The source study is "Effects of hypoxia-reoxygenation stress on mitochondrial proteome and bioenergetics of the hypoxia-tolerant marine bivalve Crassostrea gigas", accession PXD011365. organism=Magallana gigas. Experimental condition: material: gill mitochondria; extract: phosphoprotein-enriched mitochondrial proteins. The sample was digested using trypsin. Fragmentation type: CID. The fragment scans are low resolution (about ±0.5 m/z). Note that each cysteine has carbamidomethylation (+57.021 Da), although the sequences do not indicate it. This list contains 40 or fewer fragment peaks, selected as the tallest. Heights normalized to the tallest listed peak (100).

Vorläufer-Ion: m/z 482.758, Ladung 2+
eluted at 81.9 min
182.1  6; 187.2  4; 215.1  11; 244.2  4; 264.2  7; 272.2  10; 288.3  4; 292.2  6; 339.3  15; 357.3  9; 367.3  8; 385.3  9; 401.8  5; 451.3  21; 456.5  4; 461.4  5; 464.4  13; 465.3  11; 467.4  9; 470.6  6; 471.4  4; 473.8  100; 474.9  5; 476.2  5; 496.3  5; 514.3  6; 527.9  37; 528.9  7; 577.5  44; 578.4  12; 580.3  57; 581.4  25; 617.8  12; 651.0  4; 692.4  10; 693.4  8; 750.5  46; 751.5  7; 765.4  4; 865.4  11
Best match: VDGLEYLR
Assignment confidence: 99%
Calculated mass: 963.5025 Da | Matched intensity: 55% | Backbone bonds with an ion: 6 of 7 | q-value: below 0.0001 | Precursor neutral mass: 963.501 Da | Stretches of unproven order: L7-R8
Labelled peaks:
y2+ +LR	288.3
y3+ +Y	451.3
y4+ +E	580.3
y6+ +GL	750.5
y7+ +D	865.4
b2+ +VD	215.1
b3+ +G	272.2
b4+ +L	385.3
b5+ +E	514.3
b5-H2O+	496.3
a2+	187.2
a3+	244.2
precursor-H2O++	473.8
y4+ 13C	581.4
y6+ 13C	751.5